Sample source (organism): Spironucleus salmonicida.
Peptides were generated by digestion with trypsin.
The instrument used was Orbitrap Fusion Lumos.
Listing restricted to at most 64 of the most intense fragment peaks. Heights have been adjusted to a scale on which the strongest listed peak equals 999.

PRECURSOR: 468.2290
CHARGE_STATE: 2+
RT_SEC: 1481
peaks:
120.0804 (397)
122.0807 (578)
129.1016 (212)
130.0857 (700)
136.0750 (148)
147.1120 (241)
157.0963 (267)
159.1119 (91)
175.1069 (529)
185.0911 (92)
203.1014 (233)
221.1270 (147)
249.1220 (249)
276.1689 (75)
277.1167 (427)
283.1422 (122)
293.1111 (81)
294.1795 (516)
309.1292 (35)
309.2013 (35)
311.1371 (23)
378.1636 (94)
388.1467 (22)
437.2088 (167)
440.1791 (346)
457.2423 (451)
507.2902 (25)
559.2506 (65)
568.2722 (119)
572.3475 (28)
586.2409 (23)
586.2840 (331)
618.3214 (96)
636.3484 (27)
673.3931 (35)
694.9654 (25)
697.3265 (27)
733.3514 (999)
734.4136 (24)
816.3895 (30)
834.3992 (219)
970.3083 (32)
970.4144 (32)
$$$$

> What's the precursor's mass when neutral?
934.443 Da [(m/z − 1.00728) × 2].

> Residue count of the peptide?
Residues: 7.

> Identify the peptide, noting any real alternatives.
{"TTFEYFK": 0.99}

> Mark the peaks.
120.0804 [imm(F)], 129.1016 [y1-H2O], 130.0857 [y1-NH3], 136.0750 [imm(Y)], 147.1120 [y1], 175.1069 [a2], 185.0911 [b2-H2O], 203.1014 [b2], 221.1270 [internal TF-CO], 249.1220 [internal TF], 276.1689 [y2-H2O], 277.1167 [internal FE], 283.1422 [internal YF-CO], 293.1111 [internal EY], 294.1795 [y2], 311.1371 [internal YF], 378.1636 [internal TFE], 440.1791 [internal FEY], 457.2423 [y3], 568.2722 [y4-H2O], 586.2840 [y4], 733.3514 [y5], 816.3895 [y6-H2O], 834.3992 [y6]